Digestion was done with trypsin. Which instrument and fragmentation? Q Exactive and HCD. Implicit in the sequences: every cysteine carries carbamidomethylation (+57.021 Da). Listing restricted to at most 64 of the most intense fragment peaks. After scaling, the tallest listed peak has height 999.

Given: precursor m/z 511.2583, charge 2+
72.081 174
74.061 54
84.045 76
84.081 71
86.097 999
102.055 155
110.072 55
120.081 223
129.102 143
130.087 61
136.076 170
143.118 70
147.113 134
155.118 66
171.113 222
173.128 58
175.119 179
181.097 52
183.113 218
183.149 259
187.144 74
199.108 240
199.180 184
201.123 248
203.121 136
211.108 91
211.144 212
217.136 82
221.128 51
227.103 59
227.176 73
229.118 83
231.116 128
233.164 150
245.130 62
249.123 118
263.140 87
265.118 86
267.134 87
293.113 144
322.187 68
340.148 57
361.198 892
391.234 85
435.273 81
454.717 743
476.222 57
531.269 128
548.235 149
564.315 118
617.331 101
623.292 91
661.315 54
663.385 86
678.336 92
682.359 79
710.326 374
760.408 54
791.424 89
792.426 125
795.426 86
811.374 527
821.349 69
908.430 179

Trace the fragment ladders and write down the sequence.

In neutral form, the 2+ precursor at m/z 511.2583 has a mass of 1020.502 Da.

y series, C-terminal residue first, counted from water plus a proton (19.018):
y1 175.119: +156.101 = R
y2 361.198: +186.079 = W
y3 476.222: +115.024 = D
y4 623.292: +147.070 = F
y5 710.326: +87.034 = S
y6 811.374: +101.048 = T
y7 908.430: +97.056 = P
Interval from the last y ion to the full peptide (MH+): 113.08 = L/I

b ions read from the N-terminal end; the starting point is a proton (1.007):
b2 211.144: +210.137 = a gap consistent with L/I + P
b? 661.315: +450.171 = a gap (residues unknown)
MH+ minus water minus the last b ion: 342.18 = a gap consistent with R + W

The spectrum matches LPTSFDWR, whose calculated mass is 1020.503 Da. The mass differences alone cannot distinguish L from I.

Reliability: 99%
Marked peaks: T immonium = 74.061, L/I immonium = 86.097, F immonium = 120.081, PT-CO internal = 171.113, y1 = 175.119, PT-H2O internal = 181.097, a2 = 183.149, PT internal = 199.108, b2 = 211.144, y2 = 361.198, y7 2+ = 454.717, y3 = 476.222, PTSFD internal = 548.235, y4 = 623.292, b6 = 661.315, y5 = 710.326, y6 = 811.374, y7 = 908.430